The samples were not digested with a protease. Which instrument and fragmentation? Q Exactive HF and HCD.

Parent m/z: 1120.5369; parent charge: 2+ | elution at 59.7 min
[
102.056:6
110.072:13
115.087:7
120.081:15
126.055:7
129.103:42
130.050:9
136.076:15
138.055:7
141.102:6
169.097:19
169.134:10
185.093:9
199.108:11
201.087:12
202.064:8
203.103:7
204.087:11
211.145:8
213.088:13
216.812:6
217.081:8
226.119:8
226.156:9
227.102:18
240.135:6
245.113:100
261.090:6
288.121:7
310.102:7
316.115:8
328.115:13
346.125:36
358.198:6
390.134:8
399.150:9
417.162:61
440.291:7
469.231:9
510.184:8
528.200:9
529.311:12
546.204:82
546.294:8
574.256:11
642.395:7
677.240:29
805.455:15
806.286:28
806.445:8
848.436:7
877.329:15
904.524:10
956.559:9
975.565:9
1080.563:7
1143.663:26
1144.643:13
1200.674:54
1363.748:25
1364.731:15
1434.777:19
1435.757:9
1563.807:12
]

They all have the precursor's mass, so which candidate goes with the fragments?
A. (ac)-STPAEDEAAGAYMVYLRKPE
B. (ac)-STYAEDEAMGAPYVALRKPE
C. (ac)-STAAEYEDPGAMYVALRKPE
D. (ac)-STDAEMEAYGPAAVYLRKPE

D = (ac)-STDAEMEAYGPAAVYLRKPE. Matches (b and y ions) = 6 for A, 7 for B, 5 for C and 18 for D.

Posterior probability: 0.99
Marked peaks: [(102.056, "a1"), (130.050, "b1"), (136.076, "imm. Y"), (141.102, "int(PA-CO)"), (169.097, "int(PA)"), (201.087, "int(AE)"), (203.103, "a2"), (213.088, "b2-H2O"), (217.081, "int(TD)"), (226.119, "int(GPA)"), (226.156, "int(KP)"), (227.102, "y2-H2O"), (240.135, "int(PAA)"), (245.113, "y2"), (261.090, "int(EM)"), (288.121, "int(TDA)"), (316.115, "int(DAE)"), (328.115, "b3-H2O"), (346.125, "b3"), (390.134, "int(EME)"), (399.150, "b4-H2O"), (417.162, "b4"), (528.200, "b5-H2O"), (529.311, "y4"), (546.204, "b5"), (642.395, "y5"), (677.240, "b6"), (805.455, "y6"), (806.286, "b7"), (877.329, "b8"), (904.524, "y7"), (975.565, "y8"), (1143.663, "y10"), (1200.674, "y11"), (1363.748, "y12"), (1434.777, "y13"), (1563.807, "y14")]